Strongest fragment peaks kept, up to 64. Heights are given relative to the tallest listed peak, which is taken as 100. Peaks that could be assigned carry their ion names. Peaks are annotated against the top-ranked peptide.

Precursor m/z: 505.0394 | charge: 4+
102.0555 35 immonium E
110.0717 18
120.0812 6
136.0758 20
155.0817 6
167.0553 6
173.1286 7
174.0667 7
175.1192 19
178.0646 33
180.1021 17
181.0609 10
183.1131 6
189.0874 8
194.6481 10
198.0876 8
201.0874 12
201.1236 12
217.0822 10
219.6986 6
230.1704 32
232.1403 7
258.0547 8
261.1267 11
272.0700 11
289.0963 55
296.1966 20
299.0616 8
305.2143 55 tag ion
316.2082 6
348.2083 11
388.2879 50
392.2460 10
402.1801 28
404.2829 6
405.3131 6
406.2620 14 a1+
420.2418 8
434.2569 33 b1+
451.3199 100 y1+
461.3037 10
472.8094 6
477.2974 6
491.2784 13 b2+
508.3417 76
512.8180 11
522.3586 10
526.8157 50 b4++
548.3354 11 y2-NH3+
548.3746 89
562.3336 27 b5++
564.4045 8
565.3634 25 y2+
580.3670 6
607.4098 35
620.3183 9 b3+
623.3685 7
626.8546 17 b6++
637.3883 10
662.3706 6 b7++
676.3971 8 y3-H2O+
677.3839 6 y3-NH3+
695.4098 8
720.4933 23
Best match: [+304.2071]-EGEK[+304.2071]AEAENK[+304.2071] (99%)
Modifications: a TMTpro tag on the N-terminus, a TMTpro tag on K4 and a TMTpro tag on K10
Theoretical neutral mass: 2016.1309 Da
Error: -1.2 ppm
Bonds covered: 9 of 9
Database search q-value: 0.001

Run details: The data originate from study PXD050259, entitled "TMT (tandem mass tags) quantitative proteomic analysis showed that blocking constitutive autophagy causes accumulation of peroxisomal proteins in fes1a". Sample source (organism): Arabidopsis thaliana. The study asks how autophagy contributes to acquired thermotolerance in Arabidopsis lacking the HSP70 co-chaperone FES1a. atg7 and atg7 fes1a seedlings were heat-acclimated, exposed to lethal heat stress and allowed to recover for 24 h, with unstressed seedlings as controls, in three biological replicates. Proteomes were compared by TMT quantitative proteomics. Recorded for this sample: material: seedlings; medium: MS solid medium. Peptides were generated by digestion with trypsin. Instrument and fragmentation method: Q Exactive HF, HCD.